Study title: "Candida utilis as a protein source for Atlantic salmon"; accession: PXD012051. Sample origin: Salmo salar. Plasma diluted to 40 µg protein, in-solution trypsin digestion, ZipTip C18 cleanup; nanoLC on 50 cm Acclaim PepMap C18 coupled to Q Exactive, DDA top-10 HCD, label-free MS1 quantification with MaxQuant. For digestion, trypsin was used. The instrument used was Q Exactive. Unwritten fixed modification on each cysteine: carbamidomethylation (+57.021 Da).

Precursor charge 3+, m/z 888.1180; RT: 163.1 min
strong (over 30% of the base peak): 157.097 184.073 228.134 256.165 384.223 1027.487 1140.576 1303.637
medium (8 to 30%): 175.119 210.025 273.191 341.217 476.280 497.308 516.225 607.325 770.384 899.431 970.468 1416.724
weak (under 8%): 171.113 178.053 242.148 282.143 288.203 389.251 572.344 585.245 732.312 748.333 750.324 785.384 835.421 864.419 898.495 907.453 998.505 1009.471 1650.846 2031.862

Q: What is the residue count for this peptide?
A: 23 residues in total.

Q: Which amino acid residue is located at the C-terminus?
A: Arginine [R].

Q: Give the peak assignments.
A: 175.119 = y1, 288.203 = y2, 389.251 = y3, 476.280 = y4, 607.325 = y5, 770.384 = y6, 899.431 = y7, 970.468 = y8, 1027.487 = y9, 1140.576 = y10, 1303.637 = y11, 1416.724 = y12, 157.097 = b1, 256.165 = b2, 384.223 = b3, 497.308 = b4, 1009.471 = y9-H2O, 171.113 = internal LG, 228.134 = internal VQ, 242.148 = internal QL, 341.217 = internal VQL

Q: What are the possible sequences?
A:
1. (carb)-LVQLPTTTDSFLYLGAEYMSTIR | 0.90

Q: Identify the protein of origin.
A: Serotransferrin-1 (tf1, P80426), residues 303 to 325 (not unique: other genes encoding it, 4).